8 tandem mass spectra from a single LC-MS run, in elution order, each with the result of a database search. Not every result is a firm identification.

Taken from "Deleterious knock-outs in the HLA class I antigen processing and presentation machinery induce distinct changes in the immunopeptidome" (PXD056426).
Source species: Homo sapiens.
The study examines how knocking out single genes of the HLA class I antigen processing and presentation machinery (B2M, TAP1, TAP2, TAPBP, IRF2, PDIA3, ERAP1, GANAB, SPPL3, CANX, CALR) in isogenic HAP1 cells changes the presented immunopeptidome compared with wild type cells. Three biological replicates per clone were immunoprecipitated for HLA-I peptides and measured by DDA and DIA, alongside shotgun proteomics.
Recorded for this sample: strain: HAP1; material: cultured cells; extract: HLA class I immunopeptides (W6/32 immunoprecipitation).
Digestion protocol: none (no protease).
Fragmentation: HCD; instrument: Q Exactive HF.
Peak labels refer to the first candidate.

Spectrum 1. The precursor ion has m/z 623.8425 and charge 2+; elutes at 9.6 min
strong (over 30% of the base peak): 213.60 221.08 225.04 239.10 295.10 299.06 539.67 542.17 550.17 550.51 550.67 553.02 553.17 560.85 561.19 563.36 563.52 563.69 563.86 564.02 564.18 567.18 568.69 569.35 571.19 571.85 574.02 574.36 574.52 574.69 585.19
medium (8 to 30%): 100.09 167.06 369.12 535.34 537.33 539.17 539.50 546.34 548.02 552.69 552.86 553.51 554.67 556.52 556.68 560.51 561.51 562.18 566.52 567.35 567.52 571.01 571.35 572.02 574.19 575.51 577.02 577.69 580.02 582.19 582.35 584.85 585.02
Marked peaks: no ion series assigned
Rank 1: unknown
Precursor neutral mass: 1245.670 Da

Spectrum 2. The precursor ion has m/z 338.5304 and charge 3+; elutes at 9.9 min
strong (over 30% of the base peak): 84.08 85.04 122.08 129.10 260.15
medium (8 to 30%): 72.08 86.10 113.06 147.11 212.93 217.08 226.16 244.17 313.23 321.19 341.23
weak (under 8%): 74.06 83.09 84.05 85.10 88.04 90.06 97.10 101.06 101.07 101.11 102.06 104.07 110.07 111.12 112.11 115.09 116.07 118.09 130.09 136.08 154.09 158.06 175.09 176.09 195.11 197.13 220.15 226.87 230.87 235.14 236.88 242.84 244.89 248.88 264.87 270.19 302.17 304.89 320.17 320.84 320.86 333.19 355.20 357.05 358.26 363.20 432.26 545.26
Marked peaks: no ion series assigned
Rank 1: unidentified
Precursor neutral mass: 1012.569 Da

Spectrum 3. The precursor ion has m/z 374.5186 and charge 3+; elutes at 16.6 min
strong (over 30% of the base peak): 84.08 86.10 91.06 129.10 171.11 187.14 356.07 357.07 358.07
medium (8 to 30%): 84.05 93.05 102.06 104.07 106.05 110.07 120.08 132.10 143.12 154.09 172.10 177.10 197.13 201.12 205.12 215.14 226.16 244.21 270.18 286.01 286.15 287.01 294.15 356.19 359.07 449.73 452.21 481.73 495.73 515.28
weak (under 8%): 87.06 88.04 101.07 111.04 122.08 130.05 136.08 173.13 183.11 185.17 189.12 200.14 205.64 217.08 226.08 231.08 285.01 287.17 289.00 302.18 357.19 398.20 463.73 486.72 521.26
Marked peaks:
m/z 84.05: imm. E-H2O
m/z 86.10: imm. L/I
m/z 87.06: imm. N
m/z 102.06: imm. E
m/z 132.10: y1
m/z 201.12: y2-H2O
m/z 286.15: b2
m/z 357.19: b3
m/z 452.21: b7(2+)
m/z 486.72: b8-H2O(2+)
m/z 495.73: b8(2+)
Rank 1: REAEM(+15.99)RNSI 0.55
Precursor neutral mass: 1120.534 Da

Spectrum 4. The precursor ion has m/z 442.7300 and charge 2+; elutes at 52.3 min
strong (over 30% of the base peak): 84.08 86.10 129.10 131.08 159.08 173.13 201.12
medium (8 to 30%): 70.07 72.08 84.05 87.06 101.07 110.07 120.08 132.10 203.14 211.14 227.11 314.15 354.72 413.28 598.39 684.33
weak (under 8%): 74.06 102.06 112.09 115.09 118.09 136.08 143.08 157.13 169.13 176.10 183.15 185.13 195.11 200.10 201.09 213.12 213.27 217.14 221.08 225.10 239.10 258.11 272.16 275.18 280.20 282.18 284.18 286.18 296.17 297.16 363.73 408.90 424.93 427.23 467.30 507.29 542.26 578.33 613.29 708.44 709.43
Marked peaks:
m/z 86.10: imm. L/I
m/z 110.07: imm. H
m/z 173.13: a2
m/z 201.12: b2
m/z 227.11: y2
m/z 258.11: AAD internal
m/z 272.16: b3
m/z 314.15: y3
m/z 427.23: y4
m/z 542.26: y5
m/z 613.29: y6
m/z 684.33: y7
Rank 1: SLAADISHA 0.98
Precursor error: +6.2 ppm; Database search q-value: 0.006; Species: Homo sapiens; Precursor neutral mass: 883.445 Da

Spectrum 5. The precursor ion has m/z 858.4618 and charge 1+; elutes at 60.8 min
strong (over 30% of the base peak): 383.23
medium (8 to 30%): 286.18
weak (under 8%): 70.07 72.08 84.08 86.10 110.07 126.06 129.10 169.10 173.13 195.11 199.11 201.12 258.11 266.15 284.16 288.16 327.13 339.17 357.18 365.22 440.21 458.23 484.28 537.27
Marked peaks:
m/z 70.07: imm. P
m/z 72.08: imm. V
m/z 86.10: imm. L/I
m/z 169.10: PA internal
m/z 173.13: a2
m/z 195.11: PP internal
m/z 199.11: TP internal
m/z 201.12: b2
m/z 266.15: PPA internal
m/z 286.18: y3
m/z 288.16: b3
m/z 357.18: b4-H2O
m/z 365.22: y4-H2O
m/z 383.23: y4
m/z 458.23: b5-H2O
m/z 484.28: y5
Rank 1: SISSTPPAV 0.80 / LSSSTPGLP 0.10
The fragments do not clearly separate these candidates.
Precursor neutral mass: 857.455 Da

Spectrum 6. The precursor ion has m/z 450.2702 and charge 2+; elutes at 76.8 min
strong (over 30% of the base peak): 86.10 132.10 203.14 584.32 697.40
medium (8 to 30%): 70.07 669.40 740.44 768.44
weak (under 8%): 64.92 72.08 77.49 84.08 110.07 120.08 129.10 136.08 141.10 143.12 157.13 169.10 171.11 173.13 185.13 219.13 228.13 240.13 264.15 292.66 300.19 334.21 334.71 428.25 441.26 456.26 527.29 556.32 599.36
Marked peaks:
m/z 86.10: imm. L/I
m/z 132.10: y1
m/z 143.12: GL-CO internal
m/z 171.11: GL internal
m/z 185.13: y2-H2O
m/z 203.14: y2
m/z 264.15: b5(2+)
m/z 292.66: b6(2+)
m/z 441.26: precursor-H2O(2+)
m/z 456.26: b4
m/z 527.29: b5
m/z 556.32: a6
m/z 584.32: b6
m/z 669.40: a7
m/z 697.40: b7
m/z 740.44: a8
m/z 768.44: b8
Rank 1: RALDAGLAL 0.85
Precursor error: +2.5 ppm; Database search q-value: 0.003; Species: Homo sapiens; Precursor neutral mass: 898.526 Da

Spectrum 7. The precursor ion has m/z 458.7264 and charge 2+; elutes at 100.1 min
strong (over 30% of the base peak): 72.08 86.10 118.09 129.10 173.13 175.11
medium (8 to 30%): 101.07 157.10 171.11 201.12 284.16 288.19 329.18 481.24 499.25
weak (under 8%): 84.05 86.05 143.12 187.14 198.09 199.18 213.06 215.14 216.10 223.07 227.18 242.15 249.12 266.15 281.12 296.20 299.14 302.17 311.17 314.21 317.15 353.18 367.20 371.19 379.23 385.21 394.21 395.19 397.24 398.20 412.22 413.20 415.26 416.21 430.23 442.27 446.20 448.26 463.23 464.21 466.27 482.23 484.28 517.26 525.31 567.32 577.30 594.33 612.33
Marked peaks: no ion series assigned
Rank 1: none found
Precursor neutral mass: 915.438 Da

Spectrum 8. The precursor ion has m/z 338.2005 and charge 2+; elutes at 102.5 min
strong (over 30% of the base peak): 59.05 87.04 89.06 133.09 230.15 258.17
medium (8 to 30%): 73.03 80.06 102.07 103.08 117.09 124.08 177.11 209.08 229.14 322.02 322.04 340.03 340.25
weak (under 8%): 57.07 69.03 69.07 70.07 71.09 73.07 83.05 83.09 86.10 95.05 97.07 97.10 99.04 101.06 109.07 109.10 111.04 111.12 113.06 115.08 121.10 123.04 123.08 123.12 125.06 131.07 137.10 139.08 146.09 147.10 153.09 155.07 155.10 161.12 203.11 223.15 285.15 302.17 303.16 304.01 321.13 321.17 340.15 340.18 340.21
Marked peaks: no ion series assigned
Rank 1: unidentified
Precursor neutral mass: 674.386 Da